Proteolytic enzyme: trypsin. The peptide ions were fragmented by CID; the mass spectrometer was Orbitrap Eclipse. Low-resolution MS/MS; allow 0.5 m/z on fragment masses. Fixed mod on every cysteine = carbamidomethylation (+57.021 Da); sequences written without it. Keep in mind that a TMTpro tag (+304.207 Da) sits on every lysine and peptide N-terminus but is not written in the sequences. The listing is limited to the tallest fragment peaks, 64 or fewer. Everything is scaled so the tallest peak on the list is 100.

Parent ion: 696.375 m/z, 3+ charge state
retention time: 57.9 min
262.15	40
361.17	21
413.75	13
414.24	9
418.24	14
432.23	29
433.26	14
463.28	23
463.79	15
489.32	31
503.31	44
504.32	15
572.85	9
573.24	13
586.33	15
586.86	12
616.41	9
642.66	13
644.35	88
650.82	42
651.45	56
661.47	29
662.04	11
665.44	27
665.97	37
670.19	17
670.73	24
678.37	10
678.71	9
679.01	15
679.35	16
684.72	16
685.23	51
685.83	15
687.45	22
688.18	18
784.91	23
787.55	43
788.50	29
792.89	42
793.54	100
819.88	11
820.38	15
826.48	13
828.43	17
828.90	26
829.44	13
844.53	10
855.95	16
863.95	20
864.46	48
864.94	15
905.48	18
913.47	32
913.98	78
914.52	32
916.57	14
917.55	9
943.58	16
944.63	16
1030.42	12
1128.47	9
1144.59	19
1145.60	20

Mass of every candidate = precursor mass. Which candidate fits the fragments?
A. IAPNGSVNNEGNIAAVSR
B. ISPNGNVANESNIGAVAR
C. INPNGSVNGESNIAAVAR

A = IAPNGSVNNEGNIAAVSR. Matches (b and y ions) = 16 for A, 5 for B and 2 for C.

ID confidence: high, 99%
Explained peaks:
- b16++, 913.98
- b15++, 864.46
- y5, 503.31
- y8, 787.55
- b13++, 792.89
- b10++, 650.82
- y2, 262.15
- y13++, 665.97
- b2, 489.32
- y4, 432.23
- b14++, 828.90
- y3, 361.17
- y11, 1144.59
- b7, 943.58
- b11++, 679.35
- y5 M+1, 504.32
- b3 or b9++, 586.33
- y9, 916.57
- b1, 418.24
- y11++, 573.24
- b6-H2O or y17-H2O++, 826.48
- b6, 844.53
- y6, 616.41
- y9 M+1, 917.55
- y4-H2O, 414.24